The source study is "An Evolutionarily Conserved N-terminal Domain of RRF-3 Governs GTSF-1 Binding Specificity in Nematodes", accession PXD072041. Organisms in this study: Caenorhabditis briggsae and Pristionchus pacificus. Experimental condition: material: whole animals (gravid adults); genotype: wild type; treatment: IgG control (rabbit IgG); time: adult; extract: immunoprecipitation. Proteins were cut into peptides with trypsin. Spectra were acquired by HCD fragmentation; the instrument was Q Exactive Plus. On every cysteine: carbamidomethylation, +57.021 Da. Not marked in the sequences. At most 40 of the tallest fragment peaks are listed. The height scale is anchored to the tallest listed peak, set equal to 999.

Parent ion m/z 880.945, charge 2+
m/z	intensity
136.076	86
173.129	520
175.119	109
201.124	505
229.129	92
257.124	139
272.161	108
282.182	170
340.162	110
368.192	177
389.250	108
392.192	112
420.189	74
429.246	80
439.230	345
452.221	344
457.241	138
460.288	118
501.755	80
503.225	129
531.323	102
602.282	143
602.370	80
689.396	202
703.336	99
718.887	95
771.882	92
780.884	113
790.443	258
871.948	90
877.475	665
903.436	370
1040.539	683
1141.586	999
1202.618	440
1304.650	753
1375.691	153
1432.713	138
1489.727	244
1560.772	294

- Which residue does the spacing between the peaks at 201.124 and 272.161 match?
  They sit 71.037 apart, and that matches alanine (A) (residue mass 71.037).

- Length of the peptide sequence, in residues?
  The peptide is 18 residues long.

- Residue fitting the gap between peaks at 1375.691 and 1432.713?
  The two peaks differ by 57.022; this matches glycine (G), residue mass 57.021.

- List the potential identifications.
  TVAGGAYTYSTSAAATIR, 99%

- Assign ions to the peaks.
    175.119 y1
  389.250 y3
  460.288 y4
  531.323 y5
  689.396 y7
  790.443 y8
  877.475 y9
  1040.539 y10
  1141.586 y11
  1304.650 y12
  1375.691 y13
  1432.713 y14
  1489.727 y15
  1560.772 y16
  780.884 y16^2
  201.124 b2
  272.161 b3
  457.241 b6
  771.882 y16-H2O^2
  368.192 b5-H2O
  439.230 b6-H2O
  703.336 b8-H2O
  173.129 a2
  429.246 a6
  871.948 precursor-H2O^2
  257.124 internal-AGGA
  136.076 imm. Y

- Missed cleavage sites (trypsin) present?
  It has none.

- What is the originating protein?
  60S ribosomal protein L37a (WBGene00304365, A0A8R1V7B1, Pristionchus pacificus), residues 63 to 80.